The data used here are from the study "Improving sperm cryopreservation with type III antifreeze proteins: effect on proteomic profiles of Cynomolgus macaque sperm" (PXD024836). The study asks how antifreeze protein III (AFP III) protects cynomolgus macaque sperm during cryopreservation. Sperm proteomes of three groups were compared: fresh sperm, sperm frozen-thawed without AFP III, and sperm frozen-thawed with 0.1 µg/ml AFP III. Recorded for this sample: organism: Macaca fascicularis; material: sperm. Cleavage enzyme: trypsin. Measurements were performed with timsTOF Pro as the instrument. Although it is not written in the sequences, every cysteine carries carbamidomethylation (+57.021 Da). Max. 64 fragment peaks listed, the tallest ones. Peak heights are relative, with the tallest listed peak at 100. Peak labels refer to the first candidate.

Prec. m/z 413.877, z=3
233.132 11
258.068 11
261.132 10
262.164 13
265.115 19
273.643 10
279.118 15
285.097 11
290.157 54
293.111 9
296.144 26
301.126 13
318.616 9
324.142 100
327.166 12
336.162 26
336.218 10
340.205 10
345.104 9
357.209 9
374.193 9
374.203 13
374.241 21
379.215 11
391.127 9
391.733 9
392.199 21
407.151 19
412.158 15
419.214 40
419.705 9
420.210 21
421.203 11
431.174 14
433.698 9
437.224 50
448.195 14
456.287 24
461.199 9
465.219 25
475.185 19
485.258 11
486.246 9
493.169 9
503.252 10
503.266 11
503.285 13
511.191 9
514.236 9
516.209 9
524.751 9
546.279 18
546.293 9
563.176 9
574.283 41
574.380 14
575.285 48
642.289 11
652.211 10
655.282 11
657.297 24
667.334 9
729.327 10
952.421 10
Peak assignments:
mz,ion
374.241,y3
503.285,y4
324.142,b2
437.224,b3
574.283,b4
433.698,b6++
357.209,y3-NH3
485.258,y4-H2O
486.246,y4-NH3
419.214,b3-H2O
296.144,a2
546.293,a4
407.151,internal YEN
Possible peptides: {"HWIHYENLK": 0.98}
Chemical formula: C59H82N16O14; Monoisotopic mass: 1238.6196 Da; Matched intensity: 33%; Cleavages seen: 5 of 8; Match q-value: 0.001